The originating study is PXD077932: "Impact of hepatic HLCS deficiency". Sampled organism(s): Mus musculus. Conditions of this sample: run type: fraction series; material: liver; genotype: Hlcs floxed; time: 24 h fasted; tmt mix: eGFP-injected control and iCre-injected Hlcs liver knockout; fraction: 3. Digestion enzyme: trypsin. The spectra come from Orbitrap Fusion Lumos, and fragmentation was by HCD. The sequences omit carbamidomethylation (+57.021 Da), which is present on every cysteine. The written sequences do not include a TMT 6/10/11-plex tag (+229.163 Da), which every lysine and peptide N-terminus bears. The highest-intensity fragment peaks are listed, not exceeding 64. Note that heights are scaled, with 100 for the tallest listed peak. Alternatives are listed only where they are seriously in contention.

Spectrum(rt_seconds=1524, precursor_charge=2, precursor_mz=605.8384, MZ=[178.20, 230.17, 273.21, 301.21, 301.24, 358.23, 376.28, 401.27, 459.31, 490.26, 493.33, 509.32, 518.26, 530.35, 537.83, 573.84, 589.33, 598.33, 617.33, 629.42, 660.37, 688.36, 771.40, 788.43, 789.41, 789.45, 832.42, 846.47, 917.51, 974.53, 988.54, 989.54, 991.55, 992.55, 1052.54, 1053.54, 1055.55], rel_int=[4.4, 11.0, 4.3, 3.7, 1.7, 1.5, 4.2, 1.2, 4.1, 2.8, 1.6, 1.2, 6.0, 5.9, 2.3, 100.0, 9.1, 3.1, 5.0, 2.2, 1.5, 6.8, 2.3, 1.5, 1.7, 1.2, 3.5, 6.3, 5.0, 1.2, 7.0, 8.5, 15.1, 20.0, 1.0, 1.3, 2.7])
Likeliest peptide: AGCVAM(ox)K
Certainty: 0.90
Formula: C45[13C]8H93N11[15N]2O14S2
Monoisotopic mass: 1209.6615 Da
Cleavages seen: 6 of 6
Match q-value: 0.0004
Source protein: Macrophage mannose receptor 1 (Mrc1, Q61830)
Protein positions: 598-604
Residues the ladder does not order: none
Assignments: 376.28 is y1+, 301.21 is b1+, 358.23 is b2+, 518.26 is b3+, 617.33 is b4+, 688.36 is b5+, 459.31 is y2-CH4SO+, 530.35 is y3-CH4SO+, 629.42 is y4-CH4SO+, 789.45 is y5-CH4SO+, 846.47 is y6-CH4SO+, 771.40 is b6-CH4SO+, 273.21 is a1+, 490.26 is a3+, 589.33 is a4+, 660.37 is a5+, 573.84 is prec-CH4SO++, 230.17 is whole tag